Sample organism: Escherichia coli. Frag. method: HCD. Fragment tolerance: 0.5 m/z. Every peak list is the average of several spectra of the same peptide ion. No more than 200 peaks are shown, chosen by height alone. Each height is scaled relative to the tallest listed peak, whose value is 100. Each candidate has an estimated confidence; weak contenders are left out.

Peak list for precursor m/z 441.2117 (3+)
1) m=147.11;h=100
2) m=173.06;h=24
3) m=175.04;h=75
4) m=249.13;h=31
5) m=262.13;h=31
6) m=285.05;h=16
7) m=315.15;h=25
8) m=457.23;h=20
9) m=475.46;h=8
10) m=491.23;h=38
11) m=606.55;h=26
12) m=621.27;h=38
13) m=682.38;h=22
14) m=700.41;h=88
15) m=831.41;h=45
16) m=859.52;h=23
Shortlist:
  TFNQMSSELHK [very likely]
Share of listed intensity explained: 53%
Cleavages seen: 4 of 10
Source protein: Nitrate/nitrite sensor protein NarQ (narQ, P27896)
Location: 214-224
Protein's organism: Escherichia coli
Order not shown by the fragments: T1-F2, N3-Q4, S6-H10
Fragment matches:
m/z 147.11: y1
m/z 249.13: b2
m/z 491.23: b4
m/z 682.38: y6-H2O
m/z 700.41: y6
m/z 831.41: y7